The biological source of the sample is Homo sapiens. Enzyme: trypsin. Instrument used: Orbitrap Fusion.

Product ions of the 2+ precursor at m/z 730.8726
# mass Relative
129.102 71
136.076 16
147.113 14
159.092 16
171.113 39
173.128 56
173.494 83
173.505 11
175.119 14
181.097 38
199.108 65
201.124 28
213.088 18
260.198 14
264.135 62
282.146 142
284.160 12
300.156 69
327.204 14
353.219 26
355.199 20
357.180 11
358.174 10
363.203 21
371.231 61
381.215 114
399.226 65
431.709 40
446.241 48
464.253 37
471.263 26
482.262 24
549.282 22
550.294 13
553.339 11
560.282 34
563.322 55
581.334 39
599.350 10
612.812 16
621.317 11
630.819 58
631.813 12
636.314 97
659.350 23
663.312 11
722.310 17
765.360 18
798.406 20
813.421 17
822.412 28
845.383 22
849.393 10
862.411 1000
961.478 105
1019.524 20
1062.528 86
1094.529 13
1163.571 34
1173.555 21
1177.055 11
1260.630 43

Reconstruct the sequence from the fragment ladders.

A precursor at m/z 730.8726 with charge 2+ means a neutral mass of 1459.731 Da.

Beginning at water plus a proton (19.018), read the y ions from the C-terminus:
y1 175.119: +156.101 = R
y(n) 549.282: +374.163 = unidentified residues
y(n) 636.314: +87.032 = S
y(n) 765.360: +129.046 = E
y(n) 862.411: +97.051 = P
y(n) 961.478: +99.067 = V
y(n) 1062.528: +101.050 = T
y(n) 1163.571: +101.043 = T
y(n) 1260.630: +97.059 = P
MH+ minus the last y ion: 200.11 = perhaps L/I + S, or T + V (order unknown)

b ions in order from the N-terminus, measured from a proton (1.007):
b2 201.124: +200.117 = perhaps L/I + S, or T + V (order unknown)
b4 399.226: +198.102 = perhaps P + T (order unknown)
b6 599.350: +200.124 = perhaps L/I + S, or T + V (order unknown)

Reading, N- to C-terminus: [200.117 Da]PTTVPES[374.163 Da]R (unresolved stretches are given as masses).

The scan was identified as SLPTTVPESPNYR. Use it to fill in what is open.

- SL: calculated 200.116, observed 200.117
- PNY: calculated 374.159, observed 374.163
Calculated mass 1459.731 Da; observed 1459.731 Da.

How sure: 0.99
Peak labels: 175.119: y(1); 549.282: y(4); 636.314: y(5); 765.360: y(6); 862.411: y(7); 431.709: y(7)++; 961.478: y(8); 1062.528: y(9); 1163.571: y(10); 1260.630: y(11); 630.819: y(11)++; 201.124: b(2); 399.226: b(4); 599.350: b(6); 845.383: y(7)-NH3; 381.215: b(4)-H2O; 482.262: b(5)-H2O; 581.334: b(6)-H2O; 173.128: a(2); 371.231: a(4); 171.113: internal PT-CO; 181.097: internal PT-H2O; 199.108: internal PT; 282.146: internal PTT-H2O; 300.156: internal PTT; 136.076: imm Y